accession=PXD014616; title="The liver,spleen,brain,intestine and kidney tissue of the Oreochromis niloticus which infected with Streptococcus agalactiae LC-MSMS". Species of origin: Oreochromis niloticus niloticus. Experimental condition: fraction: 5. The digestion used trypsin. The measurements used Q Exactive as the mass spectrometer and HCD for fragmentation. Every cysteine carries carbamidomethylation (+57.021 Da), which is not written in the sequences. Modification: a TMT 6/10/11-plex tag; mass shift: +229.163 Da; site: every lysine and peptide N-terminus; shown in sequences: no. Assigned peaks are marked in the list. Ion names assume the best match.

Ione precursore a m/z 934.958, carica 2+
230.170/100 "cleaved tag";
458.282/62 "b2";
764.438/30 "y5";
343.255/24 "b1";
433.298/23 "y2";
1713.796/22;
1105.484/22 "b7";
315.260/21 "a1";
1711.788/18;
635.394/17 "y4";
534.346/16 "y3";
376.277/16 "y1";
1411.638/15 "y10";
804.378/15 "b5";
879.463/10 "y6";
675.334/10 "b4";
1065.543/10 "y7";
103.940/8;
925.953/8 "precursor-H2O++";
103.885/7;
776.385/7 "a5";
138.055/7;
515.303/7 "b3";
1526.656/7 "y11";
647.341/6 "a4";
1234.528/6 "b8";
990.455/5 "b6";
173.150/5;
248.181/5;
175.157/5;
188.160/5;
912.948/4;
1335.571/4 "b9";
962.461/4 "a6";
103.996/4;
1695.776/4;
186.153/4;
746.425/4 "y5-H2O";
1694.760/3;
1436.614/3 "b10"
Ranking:
- IDGCEWDETTGK, confident, 99%
Modified residues: only the fixed ones
Calculated monoisotopic mass: 1867.9028 Da
Intensity explained: 82%
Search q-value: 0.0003
Residues the ladder does not order: none